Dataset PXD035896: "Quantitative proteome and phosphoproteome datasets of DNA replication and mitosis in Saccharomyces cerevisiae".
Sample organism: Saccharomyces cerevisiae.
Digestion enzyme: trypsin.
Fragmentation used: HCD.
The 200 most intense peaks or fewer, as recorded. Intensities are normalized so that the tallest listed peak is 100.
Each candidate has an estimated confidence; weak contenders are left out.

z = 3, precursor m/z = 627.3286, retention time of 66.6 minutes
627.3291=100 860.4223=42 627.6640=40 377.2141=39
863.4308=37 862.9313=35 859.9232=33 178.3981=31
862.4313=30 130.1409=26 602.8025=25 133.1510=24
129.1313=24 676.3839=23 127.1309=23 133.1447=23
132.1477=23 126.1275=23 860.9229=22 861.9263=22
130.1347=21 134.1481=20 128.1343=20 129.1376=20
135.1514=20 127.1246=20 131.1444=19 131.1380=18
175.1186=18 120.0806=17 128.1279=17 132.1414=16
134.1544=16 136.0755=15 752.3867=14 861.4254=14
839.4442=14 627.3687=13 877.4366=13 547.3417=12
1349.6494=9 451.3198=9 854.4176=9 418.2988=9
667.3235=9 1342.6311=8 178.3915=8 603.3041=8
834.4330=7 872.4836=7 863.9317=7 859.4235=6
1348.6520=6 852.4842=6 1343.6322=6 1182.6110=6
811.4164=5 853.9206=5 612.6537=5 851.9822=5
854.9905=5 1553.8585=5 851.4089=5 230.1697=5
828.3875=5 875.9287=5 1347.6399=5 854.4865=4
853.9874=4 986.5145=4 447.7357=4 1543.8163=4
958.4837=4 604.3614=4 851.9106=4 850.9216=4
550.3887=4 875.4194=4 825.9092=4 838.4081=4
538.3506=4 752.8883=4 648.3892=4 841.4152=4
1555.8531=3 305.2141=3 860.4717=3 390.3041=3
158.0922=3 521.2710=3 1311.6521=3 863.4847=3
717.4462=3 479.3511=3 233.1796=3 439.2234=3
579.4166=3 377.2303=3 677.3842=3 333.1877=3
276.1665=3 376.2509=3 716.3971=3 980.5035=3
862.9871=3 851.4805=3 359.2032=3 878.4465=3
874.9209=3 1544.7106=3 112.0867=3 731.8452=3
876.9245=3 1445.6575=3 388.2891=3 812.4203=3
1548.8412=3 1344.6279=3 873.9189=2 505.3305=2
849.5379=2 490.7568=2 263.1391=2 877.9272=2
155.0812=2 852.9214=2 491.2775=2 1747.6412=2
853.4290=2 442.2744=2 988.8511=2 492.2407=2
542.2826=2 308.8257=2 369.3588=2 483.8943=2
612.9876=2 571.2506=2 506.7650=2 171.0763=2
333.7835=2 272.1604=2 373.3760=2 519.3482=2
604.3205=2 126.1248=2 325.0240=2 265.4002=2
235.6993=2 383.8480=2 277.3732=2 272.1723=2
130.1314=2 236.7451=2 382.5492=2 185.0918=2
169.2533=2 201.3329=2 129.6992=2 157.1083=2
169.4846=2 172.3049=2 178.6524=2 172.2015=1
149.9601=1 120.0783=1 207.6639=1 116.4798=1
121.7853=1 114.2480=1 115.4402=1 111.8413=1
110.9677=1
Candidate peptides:
- (+304.21)-IEEYFPGILDTTR with a sodium ion in place of a proton (+21.982 Da) (unlocalised), probability 90%
Species: Saccharomyces cerevisiae
Precursor neutral mass: 1878.964 Da
Peak annotations:
| m/z | ion |
|---|---|
| 627.3291 | p 3+ |
| 627.6640 | p 3+ isotope |
| 377.2141 | y3 |
| 130.1409 | reporter |
| 602.8025 | y10 2+ |
| 133.1510 | reporter |
| 129.1313 | reporter |
| 676.3839 | b3 |
| 127.1309 | reporter |
| 133.1447 | reporter |
| 132.1477 | reporter |
| 126.1275 | reporter |
| 130.1347 | reporter |
| 134.1481 | reporter |
| 128.1343 | reporter |
| 129.1376 | reporter |
| 135.1514 | reporter |
| 127.1246 | reporter |
| 131.1444 | reporter |
| 131.1380 | reporter |
| 175.1186 | y1 |
| 120.0806 | Imm-F |
| 128.1279 | reporter |
| 132.1414 | reporter |
| 134.1544 | reporter |
| 136.0755 | Imm-Y |
| 839.4442 | b4 |
| 877.4366 | y8-NH3 |
| 547.3417 | b2 |
| 418.2988 | b1 |
| 667.3235 | y11 2+ |
| 603.3041 | y10 2+ isotope |
| 986.5145 | b5 |
| 447.7357 | y8 2+ |
| 648.3892 | a3 |
| 305.2141 | whole tag |
| 390.3041 | a1 |
| 158.0922 | y1-NH3 |
| 521.2710 | y9 2+ |
| 439.2234 | y8-NH3 2+ |
| 677.3842 | b3 isotope |
| 276.1665 | y2 |
| 359.2032 | y3-H2O |
| 878.4465 | y8-NH3 isotope |
| 112.0867 | Imm-R-NH3 |
| 731.8452 | y12 2+ |
| 1445.6575 | y12-NH3 |
| 519.3482 | a2 |
| 126.1248 | reporter |
| 130.1314 | reporter |
| 157.1083 | y1-H2O |